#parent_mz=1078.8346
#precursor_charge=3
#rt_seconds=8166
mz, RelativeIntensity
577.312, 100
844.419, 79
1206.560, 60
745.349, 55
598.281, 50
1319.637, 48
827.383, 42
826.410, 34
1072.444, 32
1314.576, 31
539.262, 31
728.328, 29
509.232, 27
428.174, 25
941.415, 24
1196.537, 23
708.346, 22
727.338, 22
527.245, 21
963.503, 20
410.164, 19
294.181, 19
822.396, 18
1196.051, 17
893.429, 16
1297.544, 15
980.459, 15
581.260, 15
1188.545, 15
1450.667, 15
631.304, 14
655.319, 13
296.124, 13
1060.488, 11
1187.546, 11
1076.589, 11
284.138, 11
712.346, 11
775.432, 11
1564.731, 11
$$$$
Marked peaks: 294.181: y2 +FK, 577.312: y4 +PW, 708.346: y5 +M, 822.396: y6 +N, 893.429: y7 +A, 980.459: y8 +S, 539.262: y9(2+) +P, 1206.560: y10 +E, 1319.637: y11 +L, 1450.667: y12 +M, 1564.731: y13 +N, 1196.051: y21(2+), 428.174: b4, 527.245: b5 +V, 598.281: b6 +A, 745.349: b7 +F, 844.419: b8 +V, 1060.488: y9-NH3, 1188.545: y10-H2O, 1187.546: y21-NH3(2+), 410.164: b4-H2O, 509.232: b5-H2O, 581.260: b6-NH3, 727.338: b7-H2O, 728.328: b7-NH3, 826.410: b8-H2O, 827.383: b8-NH3, 284.138: internal PW, 631.304: internal PDTVAF, 655.319: internal PISGWN
Peptide call: NPDTVAFVPISGWNGDNMLEPSANMPWFK (near certain)
Modified residues: none
Elemental formula: C147H212N36O43S2
Explained intensity: 82%
Bond coverage: 16 of 28
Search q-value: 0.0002
Measured neutral mass: 3233.482 Da
Residues whose order the peaks leave open: N1-T4, P9-D16, P26-W27, F28-K29

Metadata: The biological material was derived from Cricetulus griseus. Proteins were subjected to digestion with trypsin. Peptides were fragmented with HCD and the spectra were recorded on Orbitrap Eclipse.